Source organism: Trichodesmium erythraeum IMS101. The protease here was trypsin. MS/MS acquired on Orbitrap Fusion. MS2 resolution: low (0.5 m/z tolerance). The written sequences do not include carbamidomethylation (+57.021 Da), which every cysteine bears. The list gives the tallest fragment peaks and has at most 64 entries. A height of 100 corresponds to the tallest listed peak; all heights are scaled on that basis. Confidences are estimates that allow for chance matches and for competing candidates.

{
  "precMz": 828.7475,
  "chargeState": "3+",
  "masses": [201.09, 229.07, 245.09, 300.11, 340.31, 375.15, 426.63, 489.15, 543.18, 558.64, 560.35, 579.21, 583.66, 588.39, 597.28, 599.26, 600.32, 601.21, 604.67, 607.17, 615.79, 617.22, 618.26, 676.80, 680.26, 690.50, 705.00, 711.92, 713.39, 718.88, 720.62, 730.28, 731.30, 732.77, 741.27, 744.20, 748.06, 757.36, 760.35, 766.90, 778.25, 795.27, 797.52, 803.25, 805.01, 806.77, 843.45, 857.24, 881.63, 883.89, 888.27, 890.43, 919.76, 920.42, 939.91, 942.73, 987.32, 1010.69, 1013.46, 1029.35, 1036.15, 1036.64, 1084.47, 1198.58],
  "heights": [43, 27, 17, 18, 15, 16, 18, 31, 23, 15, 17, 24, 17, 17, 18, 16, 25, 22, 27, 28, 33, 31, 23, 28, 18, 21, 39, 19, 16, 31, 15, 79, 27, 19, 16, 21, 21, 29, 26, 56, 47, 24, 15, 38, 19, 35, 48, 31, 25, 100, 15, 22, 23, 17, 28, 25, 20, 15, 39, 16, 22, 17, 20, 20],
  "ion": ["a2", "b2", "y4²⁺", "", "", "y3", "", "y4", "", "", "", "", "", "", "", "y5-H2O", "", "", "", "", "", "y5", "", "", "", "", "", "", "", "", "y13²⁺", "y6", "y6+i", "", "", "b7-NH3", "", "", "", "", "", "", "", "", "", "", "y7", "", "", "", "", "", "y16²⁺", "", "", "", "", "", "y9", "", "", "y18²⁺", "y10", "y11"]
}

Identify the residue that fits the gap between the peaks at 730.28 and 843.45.
Subtraction gives 113.17, which matches the residue mass of leucine or isoleucine (L/I) (113.08).

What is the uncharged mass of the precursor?
Taking the proton mass 1.00728 off the m/z and then multiplying by 3 gives 2483.221 Da.

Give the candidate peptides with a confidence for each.
#1 LDSPM(ox)SNFHLQNAGLIIQNNNK [0.99]

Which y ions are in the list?
y3, y4, y5, y6, y7, y9, y10, y11, y13, y16 and y18.

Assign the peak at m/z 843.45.
The peak at m/z 843.45 is y7: the last 7 residues (IIQNNNK), charge 1+.

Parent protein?
Serine/threonine protein kinase (Tery_1814, Q114K3), residues 473 to 494.